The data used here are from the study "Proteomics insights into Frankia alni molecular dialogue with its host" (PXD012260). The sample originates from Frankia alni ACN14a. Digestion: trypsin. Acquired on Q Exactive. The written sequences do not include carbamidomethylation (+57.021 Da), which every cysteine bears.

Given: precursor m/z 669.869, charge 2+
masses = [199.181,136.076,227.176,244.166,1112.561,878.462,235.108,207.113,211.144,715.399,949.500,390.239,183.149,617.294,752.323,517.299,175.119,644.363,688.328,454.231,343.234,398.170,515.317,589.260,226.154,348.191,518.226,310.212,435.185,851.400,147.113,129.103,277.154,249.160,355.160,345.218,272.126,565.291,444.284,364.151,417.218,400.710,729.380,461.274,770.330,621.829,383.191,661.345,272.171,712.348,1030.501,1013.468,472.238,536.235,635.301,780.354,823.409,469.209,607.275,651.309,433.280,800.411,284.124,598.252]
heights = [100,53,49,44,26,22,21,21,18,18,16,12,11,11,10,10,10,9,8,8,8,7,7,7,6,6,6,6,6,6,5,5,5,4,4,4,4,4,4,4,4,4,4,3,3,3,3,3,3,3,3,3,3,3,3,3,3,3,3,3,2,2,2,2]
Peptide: LIYAYAEATVPK
Posterior probability: 0.99
Competing matches: none
PTMs: none; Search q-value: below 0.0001; Protein: Propionyl-CoA carboxylase beta chain (PCCase) (Propanoyl-CoA:carbon dioxide ligase) (pcc, Q0RRE6); Residues: 351-362; Neutral mass: 1337.723 Da; Residues whose order the peaks leave open: none
Annotated peaks:
- 147.113: y1
- 244.166: y2
- 343.234: y3
- 444.284: y4
- 515.317: y5
- 644.363: y6
- 715.399: y7
- 878.462: y8
- 949.500: y9
- 1112.561: y10
- 227.176: b2
- 390.239: b3
- 461.274: b4
- 129.103: y1-H2O
- 226.154: y2-H2O
- 199.181: a2
- 433.280: a4
- 207.113: int YA-CO
- 235.108: int YA
- 249.160: int IY-CO
- 272.126: int AEA
- 277.154: int IY
- 348.191: int IYA
- 364.151: int YAE
- 398.170: int YAY
- 435.185: int AYAE
- 469.209: int YAYA
- 136.076: Y immonium